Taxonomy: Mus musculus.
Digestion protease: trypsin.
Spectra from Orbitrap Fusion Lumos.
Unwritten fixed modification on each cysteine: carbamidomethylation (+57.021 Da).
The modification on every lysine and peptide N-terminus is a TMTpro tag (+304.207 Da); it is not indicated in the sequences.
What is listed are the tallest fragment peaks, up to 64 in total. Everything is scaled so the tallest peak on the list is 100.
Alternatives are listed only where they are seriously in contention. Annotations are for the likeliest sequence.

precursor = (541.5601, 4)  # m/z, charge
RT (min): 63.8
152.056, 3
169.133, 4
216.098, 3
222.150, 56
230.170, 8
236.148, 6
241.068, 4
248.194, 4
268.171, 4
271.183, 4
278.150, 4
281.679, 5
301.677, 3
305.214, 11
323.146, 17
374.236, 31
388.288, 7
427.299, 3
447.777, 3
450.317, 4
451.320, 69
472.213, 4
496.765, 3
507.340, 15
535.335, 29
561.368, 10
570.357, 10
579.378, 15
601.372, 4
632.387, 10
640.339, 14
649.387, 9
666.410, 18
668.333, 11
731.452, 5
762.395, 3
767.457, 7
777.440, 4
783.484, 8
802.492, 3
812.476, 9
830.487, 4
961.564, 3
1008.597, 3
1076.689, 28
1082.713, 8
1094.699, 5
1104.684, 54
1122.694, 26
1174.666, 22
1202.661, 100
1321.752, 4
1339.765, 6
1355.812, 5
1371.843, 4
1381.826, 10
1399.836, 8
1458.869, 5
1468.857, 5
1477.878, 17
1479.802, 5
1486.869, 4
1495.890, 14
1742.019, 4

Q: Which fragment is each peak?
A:
451.320: y1 +K
579.378: y2 +Q
666.410: y3 +S
767.457: y4 +T
961.564: y6 +PP
1495.890: y11
472.213: b1 +S(ph)
668.333: b3 +PV
496.765: b6++ +PAR
1202.661: b8 +PL
561.368: y2-H2O
281.679: y2-NH3++
649.387: y3-NH3
1477.878: y11-H2O
570.357: b3-H3PO4
447.777: b6-H3PO4++
1104.684: b8-H3PO4
601.372: b9-H3PO4++
1399.836: b11-H3PO4
1479.802: b11-H2O
1486.869: b12-H3PO4
640.339: a3
1174.666: a8
216.098: internal SQ
535.335: internal PARPL
632.387: internal PARPLP
305.214: whole tag

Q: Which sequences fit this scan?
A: S(ph)PVPARPLPPTSQK
Confidence: 99%

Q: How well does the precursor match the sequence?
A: We calculate m/z 541.5600, so the error is +0.1 ppm.

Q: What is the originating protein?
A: Protein LSM14 homolog A (Lsm14a, Q8K2F8), residues 216 to 229.

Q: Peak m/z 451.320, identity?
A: m/z 451.320 is y1: the last residue (K), charge 1+.

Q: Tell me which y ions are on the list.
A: y1, y2, y3, y4, y6 and y11.